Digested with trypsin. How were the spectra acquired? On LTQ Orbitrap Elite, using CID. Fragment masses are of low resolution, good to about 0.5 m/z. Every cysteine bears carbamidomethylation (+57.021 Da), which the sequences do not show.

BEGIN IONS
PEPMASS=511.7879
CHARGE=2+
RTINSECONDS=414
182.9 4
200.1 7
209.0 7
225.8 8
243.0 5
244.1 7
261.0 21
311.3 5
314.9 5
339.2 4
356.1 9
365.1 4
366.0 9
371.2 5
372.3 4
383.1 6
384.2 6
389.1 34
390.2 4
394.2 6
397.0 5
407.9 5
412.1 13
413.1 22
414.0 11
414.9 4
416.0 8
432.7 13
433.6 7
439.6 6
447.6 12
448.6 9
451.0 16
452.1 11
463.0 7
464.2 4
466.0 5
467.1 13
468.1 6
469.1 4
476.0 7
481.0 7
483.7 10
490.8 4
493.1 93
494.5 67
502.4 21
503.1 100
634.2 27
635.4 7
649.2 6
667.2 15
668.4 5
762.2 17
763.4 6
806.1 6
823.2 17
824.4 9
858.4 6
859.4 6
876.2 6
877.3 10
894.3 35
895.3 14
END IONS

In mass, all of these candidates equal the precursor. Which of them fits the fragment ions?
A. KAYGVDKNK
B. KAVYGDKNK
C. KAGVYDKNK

C (KAGVYDKNK). Matched b and y ions: 10 for A, 10 for B and 12 for C.

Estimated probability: 99%
Fragment assignments: 182.9 (b2-NH3), 200.1 (b2), 243.0 (y2-H2O), 261.0 (y2), 356.1 (b4), 371.2 (y3-H2O), 389.1 (y3), 390.2 (y3 isotope), 412.1 (y7 2+), 447.6 (y8 2+), 503.1 (prec-H2O 2+), 634.2 (b6), 649.2 (y5-H2O), 667.2 (y5), 668.4 (y5 isotope), 762.2 (b7), 823.2 (y7), 824.4 (y7 isotope), 858.4 (b8-H2O), 859.4 (b8-NH3), 877.3 (y8-NH3), 894.3 (y8), 895.3 (y8 isotope)